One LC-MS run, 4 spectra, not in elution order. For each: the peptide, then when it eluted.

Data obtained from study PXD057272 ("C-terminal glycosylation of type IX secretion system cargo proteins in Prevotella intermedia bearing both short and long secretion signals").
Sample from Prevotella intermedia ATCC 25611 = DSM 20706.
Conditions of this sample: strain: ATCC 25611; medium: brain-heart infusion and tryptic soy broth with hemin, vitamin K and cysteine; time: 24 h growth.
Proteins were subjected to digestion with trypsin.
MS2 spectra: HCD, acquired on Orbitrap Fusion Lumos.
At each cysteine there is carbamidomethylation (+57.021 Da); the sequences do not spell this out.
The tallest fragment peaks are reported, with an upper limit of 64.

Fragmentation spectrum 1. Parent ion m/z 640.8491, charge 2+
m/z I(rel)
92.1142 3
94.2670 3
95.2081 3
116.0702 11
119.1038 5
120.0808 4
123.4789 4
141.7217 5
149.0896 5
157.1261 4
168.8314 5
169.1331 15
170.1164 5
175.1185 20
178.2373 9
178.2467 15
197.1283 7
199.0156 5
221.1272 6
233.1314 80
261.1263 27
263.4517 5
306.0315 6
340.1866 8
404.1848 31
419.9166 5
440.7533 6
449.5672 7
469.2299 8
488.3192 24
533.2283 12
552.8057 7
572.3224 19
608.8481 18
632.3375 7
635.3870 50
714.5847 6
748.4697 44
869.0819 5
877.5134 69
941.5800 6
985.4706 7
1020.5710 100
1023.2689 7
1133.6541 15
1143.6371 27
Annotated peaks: 175.12 [y1]; 488.32 [y4]; 635.39 [y5]; 748.47 [y6]; 877.51 [y7]; 1020.57 [y8]; 1133.65 [y9]; 261.13 [b2]; 404.18 [b3]; 533.23 [b4]; 197.13 [b2-CH4SO]; 340.19 [b3-CH4SO]; 469.23 [b4-CH4SO]; 233.13 [a2]; 608.85 [p-CH4SO++]; 632.34 [p-NH3++]; 120.08 [immonium F]
Candidate: M(ox)LE(me)ELFSLIR (fairly confident, 90%)
Elution time: 54.0 minutes

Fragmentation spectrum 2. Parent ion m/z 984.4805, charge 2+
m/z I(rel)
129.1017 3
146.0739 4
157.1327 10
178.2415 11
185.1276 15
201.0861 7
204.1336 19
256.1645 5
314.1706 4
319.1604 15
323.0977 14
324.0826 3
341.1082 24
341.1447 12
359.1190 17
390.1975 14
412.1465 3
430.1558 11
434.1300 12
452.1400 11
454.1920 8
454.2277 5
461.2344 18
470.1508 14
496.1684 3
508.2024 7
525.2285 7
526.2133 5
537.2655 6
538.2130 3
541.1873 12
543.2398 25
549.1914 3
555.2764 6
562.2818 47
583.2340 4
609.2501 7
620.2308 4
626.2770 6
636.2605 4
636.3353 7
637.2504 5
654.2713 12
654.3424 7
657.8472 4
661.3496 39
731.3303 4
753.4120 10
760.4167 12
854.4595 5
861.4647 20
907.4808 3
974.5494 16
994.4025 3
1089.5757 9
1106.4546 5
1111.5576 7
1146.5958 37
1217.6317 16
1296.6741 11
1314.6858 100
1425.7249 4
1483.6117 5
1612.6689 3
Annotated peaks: 204.13 [y2]; 319.16 [y3]; 390.20 [y4]; 461.23 [y5]; 562.28 [y6]; 661.35 [y7]; 760.42 [y8]; 861.46 [y9]; 974.55 [y10]; 1089.58 [y11]; 1146.60 [y12]; 1217.63 [y13]; 1314.69 [y14]; 657.85 [y14++]; 1425.72 [y15]; 185.13 [b2]; 314.17 [b3]; 543.24 [b5]; 654.27 [b6]; 994.40 [b10]; 129.10 [y1-H2O]; 1296.67 [y14-H2O]; 525.23 [b5-H2O]; 526.21 [b5-NH3]; 636.26 [b6-H2O]; 637.25 [b6-NH3]; 157.13 [a2]; 626.28 [a6]; 201.09 [internal AE]; 341.11 [internal NDQ(-nh3)]; 341.14 [internal PAGD]; 359.12 [internal END]; 430.16 [internal AEND]; 454.23 [internal PAGDL]; 470.15 [internal ENDQ(-nh3)]; 555.28 [internal PAGDLT]
Candidate: LAENDQ(-nh3)PAGDLTVVTAADGK (fairly confident, 85%)
Elution time: 40.2 minutes

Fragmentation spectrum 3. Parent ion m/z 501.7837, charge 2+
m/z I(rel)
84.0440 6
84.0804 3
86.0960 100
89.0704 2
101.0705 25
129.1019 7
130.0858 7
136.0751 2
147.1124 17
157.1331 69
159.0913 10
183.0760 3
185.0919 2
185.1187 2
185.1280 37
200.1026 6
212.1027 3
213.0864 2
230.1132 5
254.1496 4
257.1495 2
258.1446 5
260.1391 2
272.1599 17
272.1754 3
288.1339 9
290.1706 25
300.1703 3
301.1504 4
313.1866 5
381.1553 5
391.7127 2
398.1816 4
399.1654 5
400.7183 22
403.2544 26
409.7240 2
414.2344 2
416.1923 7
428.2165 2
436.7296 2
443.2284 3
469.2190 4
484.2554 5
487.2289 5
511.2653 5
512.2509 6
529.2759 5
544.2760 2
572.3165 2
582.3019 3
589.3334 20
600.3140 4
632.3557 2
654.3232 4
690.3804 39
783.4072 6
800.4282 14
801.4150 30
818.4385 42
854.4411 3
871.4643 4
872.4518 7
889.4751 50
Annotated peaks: 147.11 [y1]; 290.17 [y2]; 403.25 [y3]; 589.33 [y4]; 690.38 [y5]; 818.44 [y6]; 409.72 [y6++]; 889.48 [y7]; 185.13 [b2]; 313.19 [b3]; 414.23 [b4]; 600.31 [b5]; 129.10 [y1-H2O]; 130.09 [y1-NH3]; 272.16 [y2-H2O]; 800.43 [y6-H2O]; 801.42 [y6-NH3]; 400.72 [y6-H2O++]; 871.46 [y7-H2O]; 872.45 [y7-NH3]; 436.73 [y7-NH3++]; 582.30 [b5-H2O]; 157.13 [a2]; 572.32 [a5]; 200.10 [internal AQ]; 212.10 [internal QT-H2O]; 230.11 [internal QT]; 257.15 [internal IE(me)]; 260.14 [internal TW-CO]; 272.18 [internal WI-CO]; 288.13 [internal TW]; 300.17 [internal WI]; 301.15 [internal AQT]; 398.18 [internal QTW-H2O]; 416.19 [internal QTW]; 443.23 [internal WIE(me)]; 487.23 [internal AQTW]; 529.28 [internal QTWI]; 544.28 [internal TWIE(me)]; 84.04 [immonium Q-NH3]; 84.08 [immonium K-NH3]; 86.10 [immonium L/I]; 101.07 [immonium Q]; 159.09 [immonium W]
Candidate: LAQTWIE(me)K (fairly confident, 90%)
Elution time: 33.9 minutes

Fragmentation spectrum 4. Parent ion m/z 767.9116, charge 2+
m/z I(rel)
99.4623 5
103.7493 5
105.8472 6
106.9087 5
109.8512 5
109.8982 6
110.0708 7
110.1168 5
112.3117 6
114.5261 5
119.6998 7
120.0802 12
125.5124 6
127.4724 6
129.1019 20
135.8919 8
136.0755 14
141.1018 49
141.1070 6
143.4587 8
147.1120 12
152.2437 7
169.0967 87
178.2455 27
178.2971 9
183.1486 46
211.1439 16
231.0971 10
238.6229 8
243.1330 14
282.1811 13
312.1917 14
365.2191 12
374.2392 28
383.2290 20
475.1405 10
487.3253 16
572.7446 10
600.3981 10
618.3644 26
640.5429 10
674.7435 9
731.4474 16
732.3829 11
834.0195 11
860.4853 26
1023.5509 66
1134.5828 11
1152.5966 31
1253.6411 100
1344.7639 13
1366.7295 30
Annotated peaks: 147.11 [y1]; 374.24 [y4]; 487.33 [y5]; 618.36 [y6]; 731.45 [y7]; 860.49 [y8]; 1023.55 [y9]; 1152.60 [y10]; 1253.64 [y11]; 1366.73 [y12]; 169.10 [b2]; 282.18 [b3]; 383.23 [b4]; 129.10 [y1-H2O]; 1134.58 [y10-H2O]; 365.22 [b4-H2O]; 141.10 [a2]; 183.15 [internal PI-CO]; 211.14 [internal PI]; 231.10 [internal TE]; 243.13 [internal EL]; 312.19 [internal PIT]; 136.08 [immonium Y]
Candidate: APITEYELMIAGVK (confident, 99%)
Elution time: 48.6 minutes